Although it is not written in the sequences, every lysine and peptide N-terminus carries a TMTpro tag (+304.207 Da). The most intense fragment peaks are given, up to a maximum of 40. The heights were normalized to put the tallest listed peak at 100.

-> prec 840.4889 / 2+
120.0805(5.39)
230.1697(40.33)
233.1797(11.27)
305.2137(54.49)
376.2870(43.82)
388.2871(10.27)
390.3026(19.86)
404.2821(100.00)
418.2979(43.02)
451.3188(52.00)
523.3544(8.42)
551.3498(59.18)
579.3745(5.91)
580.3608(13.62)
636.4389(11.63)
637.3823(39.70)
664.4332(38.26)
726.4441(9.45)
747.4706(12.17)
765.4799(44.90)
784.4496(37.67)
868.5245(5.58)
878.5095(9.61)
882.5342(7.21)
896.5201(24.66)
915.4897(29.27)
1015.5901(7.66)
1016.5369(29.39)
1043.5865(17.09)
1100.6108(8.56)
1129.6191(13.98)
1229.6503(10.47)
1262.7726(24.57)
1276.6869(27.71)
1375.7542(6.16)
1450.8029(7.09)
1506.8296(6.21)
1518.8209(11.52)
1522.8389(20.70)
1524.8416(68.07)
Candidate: VFLTMFGEK
How sure: 99%
Formula: C67[13C]14H128N12[15N]4O19S
Theoretical neutral mass: 1678.9613 Da
Bond coverage: 8 of 8
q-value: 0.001
Termini: one end was not made by the enzyme
Stretches of unproven order: none
Assignments:
| m/z | ion |
|---|---|
| 120.0805 | imm F |
| 305.2137 | whole tag |
| 376.2870 | a(1) |
| 404.2821 | b(1) |
| 451.3188 | y(1) |
| 523.3544 | a(2) |
| 551.3498 | b(2) |
| 580.3608 | y(2) |
| 636.4389 | a(3) |
| 637.3823 | y(3) |
| 664.4332 | b(3) |
| 747.4706 | b(4)-H2O |
| 765.4799 | b(4) |
| 784.4496 | y(4) |
| 868.5245 | a(5) |
| 878.5095 | b(5)-H2O |
| 896.5201 | b(5) |
| 915.4897 | y(5) |
| 1015.5901 | a(6) |
| 1016.5369 | y(6) |
| 1043.5865 | b(6) |
| 1100.6108 | b(7) |
| 1129.6191 | y(7) |
| 1229.6503 | b(8) |
| 1276.6869 | y(8) |

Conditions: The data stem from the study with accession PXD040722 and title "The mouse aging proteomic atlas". In terms of species, the sample is from Mus musculus. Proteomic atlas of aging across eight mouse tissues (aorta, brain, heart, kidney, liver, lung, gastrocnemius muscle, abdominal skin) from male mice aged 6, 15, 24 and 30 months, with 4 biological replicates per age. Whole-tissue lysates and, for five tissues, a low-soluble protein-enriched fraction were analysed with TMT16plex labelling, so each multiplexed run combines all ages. Cleaved with trypsin. Spectra from Orbitrap Fusion Lumos.